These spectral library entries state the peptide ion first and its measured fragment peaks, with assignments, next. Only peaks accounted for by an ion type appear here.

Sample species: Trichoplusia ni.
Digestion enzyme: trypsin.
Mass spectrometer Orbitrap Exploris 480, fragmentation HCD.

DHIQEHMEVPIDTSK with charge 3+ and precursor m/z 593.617
129.103;36 y_1-H2O, 130.087;13 y_1-NH3, 147.114;25 y_1, 183.151;15 int(PI-CO), 211.145;8 int(PI), 225.099;18 a_2, 234.146;22 y_2, 235.084;10 b_2-H2O
253.095;100 b_2, 261.092;11 int(ME), 326.173;34 int(EVP), 330.684;12 y_6²⁺, 335.195;31 y_3, 366.180;18 b_3, 371.669;11 b_6-H2O²⁺, 380.675;40 b_6²⁺
427.222;9 int(PIDT), 446.194;10 b_7²⁺, 450.222;21 y_4, 494.238;9 b_4, 501.712;12 b_8-H2O²⁺, 510.717;54 b_8²⁺, 560.251;21 b_9²⁺, 623.284;26 b_5
642.352;12 y_6-H2O, 660.362;95 y_6, 759.432;19 y_7, 760.344;23 b_6, 888.471;17 y_8, 1019.515;15 y_9, 1020.418;15 b_8, 1119.501;14 b_9
Probability: 99%

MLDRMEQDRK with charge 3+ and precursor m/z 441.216
129.103;4 y_1-H2O, 217.138;32 a_2, 303.216;10 y_2, 385.223;4 int(LDR), 481.748;19 y_7²⁺, 530.257;6 y_8-H2O²⁺, 530.749;9 y_8-NH3²⁺, 539.262;42 y_8²⁺
546.304;8 y_4, 586.802;7 y_9-H2O²⁺, 587.294;19 y_9-NH3²⁺, 595.805;100 y_9²⁺, 675.344;5 y_5, 806.389;4 y_6
Probability: 99%